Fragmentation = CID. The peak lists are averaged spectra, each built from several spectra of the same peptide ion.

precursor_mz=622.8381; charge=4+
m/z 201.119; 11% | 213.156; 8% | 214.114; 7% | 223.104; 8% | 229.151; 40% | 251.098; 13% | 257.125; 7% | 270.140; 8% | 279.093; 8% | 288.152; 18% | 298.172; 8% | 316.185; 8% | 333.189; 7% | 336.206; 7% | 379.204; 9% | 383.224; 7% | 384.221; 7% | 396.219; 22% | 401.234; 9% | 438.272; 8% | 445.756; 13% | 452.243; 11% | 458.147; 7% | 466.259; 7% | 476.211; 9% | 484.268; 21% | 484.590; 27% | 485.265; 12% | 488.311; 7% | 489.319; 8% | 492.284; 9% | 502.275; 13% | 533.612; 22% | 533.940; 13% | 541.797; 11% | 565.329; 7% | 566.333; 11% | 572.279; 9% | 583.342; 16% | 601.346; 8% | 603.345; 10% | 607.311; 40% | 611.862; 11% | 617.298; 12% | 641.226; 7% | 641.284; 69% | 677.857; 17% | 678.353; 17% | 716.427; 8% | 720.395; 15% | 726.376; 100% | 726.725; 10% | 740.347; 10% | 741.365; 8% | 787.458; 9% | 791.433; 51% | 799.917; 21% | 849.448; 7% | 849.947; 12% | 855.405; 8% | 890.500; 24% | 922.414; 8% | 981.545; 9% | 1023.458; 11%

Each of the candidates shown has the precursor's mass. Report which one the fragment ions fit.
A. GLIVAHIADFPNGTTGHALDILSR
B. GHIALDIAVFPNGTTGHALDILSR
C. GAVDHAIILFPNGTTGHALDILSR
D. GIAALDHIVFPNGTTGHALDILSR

B, sequence GHIALDIAVFPNGTTGHALDILSR. Per candidate, the matched b and y ions number 14 for A, 21 for B, 14 for C and 18 for D.

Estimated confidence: 99%
Fragment matches: 201.12 is int(LS), 379.20 is b4, 396.22 is b8++, 445.76 is b9++, 452.24 is y13+++, 484.59 is y14+++, 488.31 is y4, 492.28 is b5, 533.61 is y15+++, 533.94 is y15+++ 13C, 541.80 is y10++, 603.35 is y5, 607.31 is b6, 677.86 is y13++, 678.35 is y13++ 13C, 716.43 is y6, 720.40 is b7, 726.38 is y14++, 787.46 is y7, 791.43 is b8, 799.92 is y15++, 849.45 is y16++, 849.95 is y16++ 13C, 890.50 is b9, 981.55 is y9